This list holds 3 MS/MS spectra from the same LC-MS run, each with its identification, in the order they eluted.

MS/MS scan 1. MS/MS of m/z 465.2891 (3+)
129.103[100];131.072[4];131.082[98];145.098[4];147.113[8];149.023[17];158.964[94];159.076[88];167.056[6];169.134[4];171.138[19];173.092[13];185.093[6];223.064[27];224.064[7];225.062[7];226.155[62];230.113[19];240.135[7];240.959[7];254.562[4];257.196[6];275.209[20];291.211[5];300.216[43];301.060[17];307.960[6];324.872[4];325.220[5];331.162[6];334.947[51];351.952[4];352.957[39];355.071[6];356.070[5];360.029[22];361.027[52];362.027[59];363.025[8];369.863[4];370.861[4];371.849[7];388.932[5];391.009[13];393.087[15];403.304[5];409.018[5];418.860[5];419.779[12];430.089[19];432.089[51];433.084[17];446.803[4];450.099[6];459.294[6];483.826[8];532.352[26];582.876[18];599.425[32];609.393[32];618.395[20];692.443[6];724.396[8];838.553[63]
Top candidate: SAATPKPAAPVKKK
Match confidence: very high
Alternative assignments: none
Modifications: none; Molecular formula: C63H112N18O17; Error: +0.1 ppm; Share of listed intensity explained: 46%
What each peak is: 129.10 y1-18, 131.08 a2, 147.11 y1, 159.08 b2, 230.11 b3, 240.14 internal PAA, 257.20 y2-18, 275.21 y2, 300.22 y5^2, 331.16 b4, 403.30 y3, 419.78 y8^2, 483.83 y9^2, 532.35 y10^2, 582.88 y11^2, 599.43 y5, 609.39 y12-18^2, 618.40 y12^2, 724.40 b8, 838.55 y8

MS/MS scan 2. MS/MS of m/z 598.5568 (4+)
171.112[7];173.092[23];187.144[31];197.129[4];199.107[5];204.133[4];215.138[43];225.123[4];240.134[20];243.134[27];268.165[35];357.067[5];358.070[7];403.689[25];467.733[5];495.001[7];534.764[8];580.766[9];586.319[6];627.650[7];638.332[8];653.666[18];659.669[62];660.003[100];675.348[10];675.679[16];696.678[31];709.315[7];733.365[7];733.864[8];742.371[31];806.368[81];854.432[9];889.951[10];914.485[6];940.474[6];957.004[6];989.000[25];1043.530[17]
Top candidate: ATIEPTANKTTSLEKPSEAM(ox)AGK
Match confidence: high
Alternative assignments: none
Modifications: oxidation on M20; Molecular formula: C100H171N27O38S; Error: -0.8 ppm; Share of listed intensity explained: 76%
What each peak is: 171.11 internal PT-28, 173.09 b2, 187.14 internal TI-28, 197.13 internal TI-18, 199.11 internal PT, 204.13 y2, 215.14 internal TI, 225.12 internal IE-18, 243.13 internal IE, 268.17 b3-18, 403.69 y8^2, 467.73 y9^2, 659.67 y19^3, 660.00 y19^3+i, 709.32 y7, 733.37 y14^2, 733.86 y14^2+i, 742.37 y8-64, 806.37 y8, 854.43 y16^2, 889.95 y17^2, 940.47 y18^2, 957.00 y19-64^2, 989.00 y19^2

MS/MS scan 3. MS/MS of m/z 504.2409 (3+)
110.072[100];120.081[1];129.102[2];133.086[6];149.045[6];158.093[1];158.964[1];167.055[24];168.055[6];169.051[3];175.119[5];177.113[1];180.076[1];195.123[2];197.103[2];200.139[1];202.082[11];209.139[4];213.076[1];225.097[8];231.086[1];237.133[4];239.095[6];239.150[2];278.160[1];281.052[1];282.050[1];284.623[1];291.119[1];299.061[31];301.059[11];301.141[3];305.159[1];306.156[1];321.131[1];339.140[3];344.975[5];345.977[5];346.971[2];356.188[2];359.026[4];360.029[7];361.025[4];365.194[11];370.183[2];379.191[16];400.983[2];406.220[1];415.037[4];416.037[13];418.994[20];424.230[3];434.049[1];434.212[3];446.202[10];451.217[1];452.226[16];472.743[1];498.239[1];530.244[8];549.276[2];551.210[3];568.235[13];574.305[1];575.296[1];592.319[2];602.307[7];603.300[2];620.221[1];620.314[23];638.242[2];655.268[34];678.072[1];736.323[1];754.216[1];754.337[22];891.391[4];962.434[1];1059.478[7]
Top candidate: HSNIPAHVSPC[+45.9877]FR
Match confidence: high
Alternative assignments: none
What each peak is: 110.07 H immonium, 120.08 F immonium, 158.09 y1-17, 175.12 y1, 197.10 a2, 202.08 internal SN, 209.14 internal HV-28, 225.10 b2, 237.13 internal HV, 284.62 y4^2, 305.16 y2-17, 306.16 internal PAH, 321.13 b3-18, 339.14 b3, 370.18 b7-18^2, 379.19 b7^2, 424.23 a4, 434.21 b4-18, 446.20 y7^2, 452.23 b4, 498.24 precursor-18^3, 530.24 y9^2, 549.28 b5, 551.21 y4-17, 568.24 y4, 592.32 a6, 602.31 b6-18, 620.31 b6, 638.24 y5-17, 655.27 y5, 736.32 y6-18, 754.34 y6, 891.39 y7, 962.43 y8, 1059.48 y9

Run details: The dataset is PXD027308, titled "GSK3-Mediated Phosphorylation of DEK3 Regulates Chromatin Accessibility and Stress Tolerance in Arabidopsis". The analysed material came from Arabidopsis thaliana. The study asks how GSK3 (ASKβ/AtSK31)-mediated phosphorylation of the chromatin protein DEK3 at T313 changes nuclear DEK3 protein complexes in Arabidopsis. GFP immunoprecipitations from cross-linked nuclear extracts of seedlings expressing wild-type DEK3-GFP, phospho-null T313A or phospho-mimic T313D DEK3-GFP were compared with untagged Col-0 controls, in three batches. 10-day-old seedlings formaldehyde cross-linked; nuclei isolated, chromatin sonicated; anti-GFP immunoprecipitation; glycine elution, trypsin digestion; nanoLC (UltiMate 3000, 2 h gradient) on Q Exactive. Sample details: material: seedling nuclei; time: 10 days old; genotype: DEK3 T313D-GFP (phospho-mimic); treatment: GFP immunoprecipitation; extract: anti-GFP pull-down of cross-linked nuclear extract. Digestion: trypsin. Spectra were acquired by HCD fragmentation; the instrument was Q Exactive.